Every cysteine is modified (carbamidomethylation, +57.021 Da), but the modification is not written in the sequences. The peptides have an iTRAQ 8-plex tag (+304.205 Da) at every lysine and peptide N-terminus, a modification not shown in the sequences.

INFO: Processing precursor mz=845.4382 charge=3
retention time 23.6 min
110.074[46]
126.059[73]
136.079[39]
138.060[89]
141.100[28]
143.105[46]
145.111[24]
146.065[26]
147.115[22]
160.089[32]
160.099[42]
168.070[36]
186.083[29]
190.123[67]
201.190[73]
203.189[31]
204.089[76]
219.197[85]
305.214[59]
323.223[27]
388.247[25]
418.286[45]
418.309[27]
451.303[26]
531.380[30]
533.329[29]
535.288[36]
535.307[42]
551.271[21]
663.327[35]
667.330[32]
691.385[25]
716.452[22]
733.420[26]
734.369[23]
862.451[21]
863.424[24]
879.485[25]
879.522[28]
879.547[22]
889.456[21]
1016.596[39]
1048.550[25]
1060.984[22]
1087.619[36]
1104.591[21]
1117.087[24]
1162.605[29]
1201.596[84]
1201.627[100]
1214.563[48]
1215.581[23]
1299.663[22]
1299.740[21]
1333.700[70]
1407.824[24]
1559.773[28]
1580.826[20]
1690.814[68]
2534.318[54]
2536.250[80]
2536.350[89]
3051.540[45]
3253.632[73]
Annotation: y8 (734.369), y9 (862.451), y12 (1201.627), b2 (531.380), b4 (716.452), b5 (879.522), b6 (1016.596), b7 (1087.619), b9 (1333.700), b11 (1559.773), b7-H2O^2 (535.307), intact tag (305.214)
Top candidate: LIQGYHAMDPELQATSASAAR
Match confidence: 90%
Close rivals: nothing close
Mass error: +1.0 ppm
Share of listed intensity explained: 19%
Cleavages seen: 9 of 20
Residues whose order the peaks leave open: L1-I2, Q3-G4, M8-D9, P10-E11, A14-R21

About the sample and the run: Organism(s): Arachis hypogaea. Experimental condition: run type: fraction series; material: shell; extract: high-pH reversed-phase peptide fraction; itraq channels: mixed treatment conditions. Proteolysis was carried out with trypsin. Analysis was carried out on TripleTOF 5600.